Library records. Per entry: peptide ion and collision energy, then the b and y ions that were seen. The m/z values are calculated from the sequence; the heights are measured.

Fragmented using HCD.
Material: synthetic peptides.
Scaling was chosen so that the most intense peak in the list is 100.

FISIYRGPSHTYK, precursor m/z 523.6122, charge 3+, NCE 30
'147.113' '3.2' "y_1+", '261.160' '5.8' "b_2+", '310.176' '6.2' "y_2+", '348.192' '0.4' "b_3+"
'411.224' '3.5' "y_3+", '473.249' '0.3' "y_8++", '548.283' '1.2' "y_4+", '554.780' '4.7' "y_9++"
'611.322' '4.8' "y_10++", '654.838' '100.0' "y_11++", '711.380' '12.9' "y_12++", '732.367' '0.4' "y_6+"
'789.389' '1.3' "y_7+", '1108.553' '1.2' "y_9+"

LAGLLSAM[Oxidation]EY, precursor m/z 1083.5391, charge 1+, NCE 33
'182.081' '1.9' "y_1+", '185.128' '14.8' "b_2+", '242.150' '100.0' "b_3+", '311.124' '6.6' "y_2+"
'355.234' '62.5' "b_4+", '458.159' '43.6' "y_3+", '468.318' '5.6' "b_5+", '529.196' '5.7' "y_4+"
'555.350' '4.8' "b_6+", '616.228' '7.2' "y_5+", '626.387' '9.0' "b_7+", '729.312' '5.5' "y_6+"
'773.423' '2.4' "b_8+", '842.396' '1.2' "y_7+", '899.418' '1.5' "y_8+", '902.465' '1.2' "b_9+"

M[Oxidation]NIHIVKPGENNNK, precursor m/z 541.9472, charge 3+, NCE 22
'147.113' '10.9' "y_1+", '262.086' '16.2' "b_2+", '375.170' '28.6' "b_3+", '386.683' '100.0' "y_7++"
'426.742' '12.2' "b_7++", '450.730' '15.5' "y_8++", '475.268' '15.3' "b_8++", '500.265' '15.5' "y_9++"
'512.229' '15.0' "b_4+", '556.807' '21.0' "y_10++", '568.300' '5.3' "b_10++", '618.284' '4.2' "y_5+"
'625.322' '81.8' "b_11++", '625.336' '81.8' "y_11++", '675.306' '10.9' "y_6+", '681.878' '20.2' "y_12++"
'724.381' '32.3' "b_6+", '739.364' '13.0' "b_13++", '772.358' '38.2' "y_7+", '852.476' '20.3' "b_7+"

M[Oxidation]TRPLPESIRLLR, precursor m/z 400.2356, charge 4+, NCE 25
'175.119' '2.8' "y_1+", '203.099' '1.2' "b_3++", '249.090' '0.3' "b_2+", '251.626' '1.3' "b_4++"
'288.203' '0.5' "y_2+", '308.168' '1.6' "b_5++", '328.538' '24.2' "y_8+++", '335.740' '0.7' "y_5++"
'356.694' '0.2' "b_6++", '379.256' '14.2' "y_6++", '398.584' '1.8' "y_10+++", '401.287' '0.5' "y_3+"
'405.191' '4.4' "b_3+", '443.777' '17.9' "y_7++", '450.617' '8.4' "y_11+++", '475.275' '0.3' "b_12+++"
'484.300' '15.7' "y_12+++", '492.303' '100.0' "y_8++", '502.244' '0.6' "b_4+", '548.846' '2.6' "y_9++"
'597.372' '5.7' "y_10++", '615.328' '4.7' "b_5+"

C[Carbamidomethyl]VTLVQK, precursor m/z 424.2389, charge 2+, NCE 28
'147.113' '86.8' "y_1+", '260.106' '19.3' "b_2+", '275.171' '82.1' "y_2+", '361.154' '8.7' "b_3+"
'487.324' '15.2' "y_4+", '588.372' '100.0' "y_5+", '687.440' '10.9' "y_6+"

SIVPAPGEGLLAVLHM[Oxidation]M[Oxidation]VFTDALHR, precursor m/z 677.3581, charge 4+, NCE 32
'175.119' '14.8' "y_1+", '201.123' '86.0' "b_2+", '300.192' '17.8' "b_3+", '312.178' '6.1' "y_2+"
'496.299' '11.5' "y_4+", '611.326' '11.0' "y_5+", '695.324' '10.4' "y_11++", '712.374' '14.3' "y_6+"
'747.050' '100.0' "y_20+++", '751.866' '11.6' "y_12++", '770.729' '8.5' "y_21+++", '801.400' '9.3' "y_13++"
'803.080' '10.2' "y_22+++", '836.919' '22.7' "y_14++", '859.442' '11.1' "y_7+", '893.461' '25.2' "y_15++"
'978.513' '17.6' "y_17++", '1043.035' '7.5' "y_18++", '1071.545' '11.6' "y_19++", '1120.072' '24.4' "y_20++"

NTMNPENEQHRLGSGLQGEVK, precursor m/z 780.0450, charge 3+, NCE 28
'147.113' '3.4' "y_1+", '216.098' '26.1' "b_2+", '246.181' '5.7' "y_2+", '347.138' '7.7' "b_3+"
'432.245' '3.1' "y_4+", '461.181' '8.4' "b_4+", '640.857' '3.2' "y_12++", '769.408' '5.6' "y_14++"
'826.429' '8.5' "y_15++", '890.950' '5.4' "y_16++", '939.477' '100.0' "y_17++", '996.498' '48.0' "y_18++"
'1046.977' '5.4' "b_19++", '1062.019' '34.0' "y_19++", '1112.542' '4.7' "y_20++"

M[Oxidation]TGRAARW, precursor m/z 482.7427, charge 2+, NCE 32
'205.097' '48.0' "y_1+", '249.090' '21.9' "b_2+", '358.701' '55.3' "y_6++", '361.198' '15.0' "y_2+"
'380.698' '100.0' "b_7++", '409.225' '61.7' "y_7++", '432.235' '41.4' "y_3+", '462.213' '14.1' "b_4+"
'503.272' '99.1' "y_4+", '604.287' '35.2' "b_6+"

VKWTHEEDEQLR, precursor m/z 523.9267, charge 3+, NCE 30
'175.119' '6.9' "y_1+", '228.171' '9.5' "b_2+", '288.203' '4.0' "y_2+", '326.682' '2.5' "b_5++"
'391.203' '3.6' "b_6++", '414.250' '1.9' "b_3+", '416.262' '6.2' "y_3+", '455.725' '2.5' "b_7++"
'513.238' '1.4' "b_8++", '528.241' '70.3' "y_8++", '545.304' '14.2' "y_4+", '577.759' '0.9' "b_9++"
'578.765' '30.2' "y_9++", '641.789' '2.8' "b_10++", '652.357' '2.8' "b_5+", '660.331' '15.0' "y_5+"
'671.805' '100.0' "y_10++", '735.852' '46.3' "y_11++", '789.374' '21.8' "y_6+", '918.416' '26.9' "y_7+"
'1055.475' '12.9' "y_8+", '1156.523' '5.6' "y_9+", '1342.602' '0.7' "y_10+"

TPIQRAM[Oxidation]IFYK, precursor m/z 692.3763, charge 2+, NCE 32
'147.113' '100.0' "y_1+", '199.108' '22.3' "b_2+", '310.176' '94.1' "y_2+", '407.716' '51.9' "b_7++"
'457.245' '32.7' "y_3+", '464.258' '27.2' "b_8++", '537.792' '18.1' "b_9++", '641.852' '24.0' "y_10++"
'814.424' '37.7' "b_7+", '927.508' '37.7' "b_8+", '1074.576' '50.3' "b_9+", '1185.645' '11.2' "y_9+"
'1237.640' '23.1' "b_10+"